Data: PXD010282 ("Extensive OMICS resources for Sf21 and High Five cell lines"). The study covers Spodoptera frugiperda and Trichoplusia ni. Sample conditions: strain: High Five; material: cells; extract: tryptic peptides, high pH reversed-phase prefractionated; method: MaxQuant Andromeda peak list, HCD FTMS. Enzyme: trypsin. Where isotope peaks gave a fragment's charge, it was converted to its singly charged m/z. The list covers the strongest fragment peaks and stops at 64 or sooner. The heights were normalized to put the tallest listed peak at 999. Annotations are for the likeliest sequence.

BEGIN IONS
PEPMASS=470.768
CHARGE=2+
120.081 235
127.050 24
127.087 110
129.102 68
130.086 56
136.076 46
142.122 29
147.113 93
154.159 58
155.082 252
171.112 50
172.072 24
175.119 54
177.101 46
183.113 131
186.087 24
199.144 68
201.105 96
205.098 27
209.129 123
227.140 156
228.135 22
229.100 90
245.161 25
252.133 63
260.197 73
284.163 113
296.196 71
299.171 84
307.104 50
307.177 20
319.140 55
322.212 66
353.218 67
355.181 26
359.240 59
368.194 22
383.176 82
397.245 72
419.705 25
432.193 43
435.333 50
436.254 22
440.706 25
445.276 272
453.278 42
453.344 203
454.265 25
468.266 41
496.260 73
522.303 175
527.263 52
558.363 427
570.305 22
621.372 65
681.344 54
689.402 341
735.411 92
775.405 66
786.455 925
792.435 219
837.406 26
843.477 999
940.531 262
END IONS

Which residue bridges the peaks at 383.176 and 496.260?
The residue mass of leucine or isoleucine (L/I) is 113.084, which matches the gap of 113.084.

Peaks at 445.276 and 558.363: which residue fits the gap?
Peak-to-peak difference 113.087; matches leucine or isoleucine (L/I), residue mass 113.084.

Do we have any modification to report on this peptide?
Negative.

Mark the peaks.
a2 127.087; y1-H2O 129.102; y1-NH3 130.086; y1 147.113; b2 155.082; LG internal 171.112; GQ internal 186.087; PM-CO internal 201.105; PM internal 229.100; b3 252.133; y2 260.197; LGQ internal 299.171; a4 355.181; b4 383.176; y4 445.276; a5 468.266; b5 496.260; PMLGQ internal 527.263; y5 558.363; b7 681.344; y6 689.402; y7 786.455; y8 843.477; precursor 940.531

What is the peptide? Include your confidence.
PGPMLGQLK (near certain, 99%)